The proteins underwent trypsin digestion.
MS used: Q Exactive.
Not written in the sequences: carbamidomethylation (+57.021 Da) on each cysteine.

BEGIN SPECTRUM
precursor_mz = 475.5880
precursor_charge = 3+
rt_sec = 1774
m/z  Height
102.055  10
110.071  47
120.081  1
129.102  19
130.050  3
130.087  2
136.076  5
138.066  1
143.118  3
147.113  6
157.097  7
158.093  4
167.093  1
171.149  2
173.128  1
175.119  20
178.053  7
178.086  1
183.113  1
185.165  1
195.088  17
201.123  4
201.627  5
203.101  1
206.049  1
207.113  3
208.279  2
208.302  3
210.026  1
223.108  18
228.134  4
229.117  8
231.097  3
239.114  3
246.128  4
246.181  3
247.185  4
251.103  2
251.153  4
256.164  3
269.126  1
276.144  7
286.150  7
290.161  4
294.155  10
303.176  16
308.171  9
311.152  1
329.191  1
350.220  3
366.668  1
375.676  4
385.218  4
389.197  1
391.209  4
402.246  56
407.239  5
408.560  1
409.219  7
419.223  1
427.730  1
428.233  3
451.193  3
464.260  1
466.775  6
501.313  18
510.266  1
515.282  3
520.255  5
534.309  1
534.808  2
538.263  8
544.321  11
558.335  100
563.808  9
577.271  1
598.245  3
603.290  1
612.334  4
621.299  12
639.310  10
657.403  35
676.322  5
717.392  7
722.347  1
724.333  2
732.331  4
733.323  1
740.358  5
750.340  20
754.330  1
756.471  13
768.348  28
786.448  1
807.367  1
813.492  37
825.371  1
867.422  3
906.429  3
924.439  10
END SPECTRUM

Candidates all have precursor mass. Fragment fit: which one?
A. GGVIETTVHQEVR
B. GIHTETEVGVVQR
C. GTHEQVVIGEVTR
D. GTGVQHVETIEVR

B, peptide GIHTETEVGVVQR. Matched b and y fragment ions: 1 for A, 15 for B, 1 for C and 1 for D.

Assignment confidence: 99%
Marked peaks: 558.335 [y5], 402.246 [y3], 110.071 [immonium H], 657.403 [y6], 768.348 [b7], 175.119 [y1], 750.340 [b7-H2O], 129.102 [int(VG-CO)], 501.313 [y4], 303.176 [y2], 621.299 [b6-H2O], 639.310 [b6], 924.439 [b9], 102.055 [immonium E], 308.171 [b3], 538.263 [b5], 229.117 [int(EV)], 409.219 [b4], 157.097 [int(VG)], 286.150 [y2-NH3], 740.358 [a7], 520.255 [b5-H2O], 201.627 [y3^2], 385.218 [y3-NH3], 201.123 [int(EV-CO)], 228.134 [int(VQ)], 290.161 [b3-H2O], 158.093 [y1-NH3], 391.209 [b4-H2O], 375.676 [b7-H2O^2], 143.118 [a2], 231.097 [int(TE)], 239.114 [int(HT)], 256.164 [int(VGV)], 867.422 [b8], 906.429 [b9-H2O], 510.266 [a5], 311.152 [b6-H2O^2], 786.448 [y7], 203.101 [int(TE-CO)]